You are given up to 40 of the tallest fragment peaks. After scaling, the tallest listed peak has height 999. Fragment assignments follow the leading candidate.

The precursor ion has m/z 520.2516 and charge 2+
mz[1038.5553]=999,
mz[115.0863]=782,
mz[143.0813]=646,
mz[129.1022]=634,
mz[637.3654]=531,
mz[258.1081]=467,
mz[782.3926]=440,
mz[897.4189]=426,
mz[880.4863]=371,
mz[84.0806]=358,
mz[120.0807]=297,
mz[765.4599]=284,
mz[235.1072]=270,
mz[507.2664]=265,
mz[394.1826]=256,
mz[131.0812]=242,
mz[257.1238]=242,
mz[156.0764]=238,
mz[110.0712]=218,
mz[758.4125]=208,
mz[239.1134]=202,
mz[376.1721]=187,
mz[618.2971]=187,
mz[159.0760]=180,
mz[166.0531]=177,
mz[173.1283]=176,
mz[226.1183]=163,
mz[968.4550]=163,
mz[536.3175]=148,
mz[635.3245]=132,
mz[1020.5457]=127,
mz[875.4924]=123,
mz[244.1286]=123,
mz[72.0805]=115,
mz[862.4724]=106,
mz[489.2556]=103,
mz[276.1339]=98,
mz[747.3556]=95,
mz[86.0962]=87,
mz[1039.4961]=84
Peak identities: immonium L/I = 86.0962 | immonium H = 110.0712 | a2 = 115.0863 | immonium F = 120.0807 | b2 = 143.0813 | y1 = 156.0764 | y2-H2O = 239.1134 | y2 = 257.1238 | b3 = 258.1081 | internal-FQ = 276.1339 | y3-H2O = 376.1721 | y3 = 394.1826 | y4-H2O = 489.2556 | y4 = 507.2664 | y5-NH3 = 618.2971 | y5 = 635.3245 | y6 = 782.3926 | y7 = 897.4189 | y8 = 968.4550 | precursor = 1039.4961
Rank 1: AADFQLHTH
Match probability: 0.99
Mods: none
Error: +0.3 ppm
Share of listed intensity explained: 50%
Bond coverage: 8 of 8
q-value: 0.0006
Source protein: Non-selective voltage-gated ion channel VDAC3 (VDAC3, Q9Y277)
Position in protein: 175-183
Organism: Homo sapiens
Observed mass: 1038.489 Da
Residues whose order the peaks leave open: none
Probably co-isolated: SADKTVRVY, 2+, precursor 519.78. Ions: b2 = 159.0760 | y4 = 536.3175 | y5 = 637.3654 | b7 = 758.4125 | y6 = 765.4599 | y7 = 880.4863

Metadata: Species listed for the study: Homo sapiens and Human immunodeficiency virus 1. No digest: the peptides were measured without adding a protease. The instrument in this experiment was Q Exactive HF.